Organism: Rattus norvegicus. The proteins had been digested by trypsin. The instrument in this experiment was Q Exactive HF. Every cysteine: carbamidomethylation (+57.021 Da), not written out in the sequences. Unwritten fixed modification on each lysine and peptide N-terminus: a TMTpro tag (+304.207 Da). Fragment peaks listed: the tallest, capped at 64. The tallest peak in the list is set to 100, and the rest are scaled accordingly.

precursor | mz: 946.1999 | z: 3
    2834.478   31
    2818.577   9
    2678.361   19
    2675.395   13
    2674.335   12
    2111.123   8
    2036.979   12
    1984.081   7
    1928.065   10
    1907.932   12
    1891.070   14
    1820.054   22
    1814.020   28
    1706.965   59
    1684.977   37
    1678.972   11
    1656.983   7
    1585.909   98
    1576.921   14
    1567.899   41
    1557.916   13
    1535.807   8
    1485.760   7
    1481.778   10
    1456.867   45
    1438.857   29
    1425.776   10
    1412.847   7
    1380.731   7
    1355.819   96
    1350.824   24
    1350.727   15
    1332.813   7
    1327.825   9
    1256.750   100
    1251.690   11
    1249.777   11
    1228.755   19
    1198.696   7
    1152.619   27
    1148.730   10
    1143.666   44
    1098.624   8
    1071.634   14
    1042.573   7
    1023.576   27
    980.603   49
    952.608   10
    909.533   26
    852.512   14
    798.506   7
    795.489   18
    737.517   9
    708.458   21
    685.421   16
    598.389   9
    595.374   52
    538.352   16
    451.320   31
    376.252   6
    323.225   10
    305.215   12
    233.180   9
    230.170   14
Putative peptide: KGADYLVTEVENGGSLGSK (prob. 99%)
Formula: C106[13C]21H209N25[15N]6O40
Monoisotopic mass: 2835.5800 Da
Intensity explained: 68%
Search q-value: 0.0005
Precursor neutral mass: 2835.578 Da
Cleavage: one end was not made by the enzyme
Order not fixed by the main ion series: G2-D4
Fragment annotation: 1256.75 -> b6, 1585.91 -> b9, 1355.82 -> b7, 595.37 -> y3, 980.60 -> b4, 1456.87 -> b8, 1143.67 -> b5, 1567.90 -> b9-18, 1684.98 -> b10, 451.32 -> y1, 1438.86 -> b8-18, 1814.02 -> b11, 1152.62 -> y9, 1023.58 -> y8, 909.53 -> y7, 708.46 -> y4, 1228.76 -> a6, 795.49 -> y5, 538.35 -> y2, 852.51 -> y6, 1557.92 -> a9, 305.22 -> cleaved tag, 1251.69 -> y10, 1481.78 -> y12, 1928.07 -> b12, 952.61 -> a4, 1327.83 -> a7, 737.52 -> b1, 2111.12 -> b15-18, 1656.98 -> a10, 1380.73 -> y11